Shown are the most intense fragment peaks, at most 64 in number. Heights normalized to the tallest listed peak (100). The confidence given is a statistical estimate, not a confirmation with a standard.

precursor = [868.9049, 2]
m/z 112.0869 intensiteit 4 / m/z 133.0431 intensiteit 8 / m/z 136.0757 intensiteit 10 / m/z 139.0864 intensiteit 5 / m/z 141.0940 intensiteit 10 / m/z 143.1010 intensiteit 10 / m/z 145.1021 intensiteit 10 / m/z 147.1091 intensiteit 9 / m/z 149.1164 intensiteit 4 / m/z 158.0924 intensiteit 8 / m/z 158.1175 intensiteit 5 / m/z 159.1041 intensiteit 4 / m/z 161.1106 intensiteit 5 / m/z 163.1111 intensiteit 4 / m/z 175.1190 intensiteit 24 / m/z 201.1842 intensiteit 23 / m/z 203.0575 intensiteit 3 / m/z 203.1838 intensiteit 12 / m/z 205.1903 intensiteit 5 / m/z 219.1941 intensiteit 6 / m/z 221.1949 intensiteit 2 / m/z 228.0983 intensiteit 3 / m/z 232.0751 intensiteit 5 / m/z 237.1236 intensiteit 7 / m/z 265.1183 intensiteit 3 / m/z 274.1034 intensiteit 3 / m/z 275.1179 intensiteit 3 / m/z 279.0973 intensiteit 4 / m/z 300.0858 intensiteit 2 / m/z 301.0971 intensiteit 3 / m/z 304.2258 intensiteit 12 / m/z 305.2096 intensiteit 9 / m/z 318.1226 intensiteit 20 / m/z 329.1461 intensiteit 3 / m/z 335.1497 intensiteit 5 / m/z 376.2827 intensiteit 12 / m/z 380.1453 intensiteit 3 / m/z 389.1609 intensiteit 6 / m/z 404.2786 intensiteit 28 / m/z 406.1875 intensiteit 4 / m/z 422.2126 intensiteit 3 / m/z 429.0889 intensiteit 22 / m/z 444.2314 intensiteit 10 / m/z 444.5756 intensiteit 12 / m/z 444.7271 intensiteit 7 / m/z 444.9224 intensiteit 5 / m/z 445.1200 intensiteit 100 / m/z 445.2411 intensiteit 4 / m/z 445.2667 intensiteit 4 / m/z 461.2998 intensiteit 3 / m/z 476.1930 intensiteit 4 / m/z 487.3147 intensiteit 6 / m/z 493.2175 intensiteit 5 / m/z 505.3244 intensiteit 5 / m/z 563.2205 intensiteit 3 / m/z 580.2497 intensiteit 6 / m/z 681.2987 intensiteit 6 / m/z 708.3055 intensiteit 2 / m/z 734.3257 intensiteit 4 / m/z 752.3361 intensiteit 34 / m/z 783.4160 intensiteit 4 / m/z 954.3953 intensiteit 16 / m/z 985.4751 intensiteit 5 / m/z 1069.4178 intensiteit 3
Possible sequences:
* (itraq8)-VTYDSDATSSAC(cam)R	0.99
Modifications: an iTRAQ 8-plex tag on the N-terminus and carbamidomethylation on C12; Bond coverage: 11 of 12; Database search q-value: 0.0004; From protein: Leptin receptor gene-related protein (Leprot, Q9JLS8); Location: 55-67; Neutral mass: 1735.795 Da
Assignments: 175.12 (y1); 335.15 (y2); 406.19 (y3); 493.22 (y4); 580.25 (y5); 681.30 (y6); 752.34 (y7); 954.40 (y9); 1069.42 (y10); 404.28 (b1); 505.32 (b2); 783.42 (b4); 985.48 (b6); 158.09 (y1-NH3); 318.12 (y2-NH3); 389.16 (y3-NH3); 476.19 (y4-NH3); 563.22 (y5-NH3); 734.33 (y7-H2O); 487.31 (b2-H2O); 376.28 (a1); 274.10 (int. SDA); 380.15 (int. TYD); 112.09 (R-NH3 immonium); 133.04 (C(cam) immonium); 136.08 (Y immonium); 305.21 (tag ion)

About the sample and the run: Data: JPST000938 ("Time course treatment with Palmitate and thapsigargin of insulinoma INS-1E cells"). Organism of origin: Rattus rattus. Digestion enzyme: trypsin. The spectra come from LTQ Orbitrap Velos, and fragmentation was by HCD.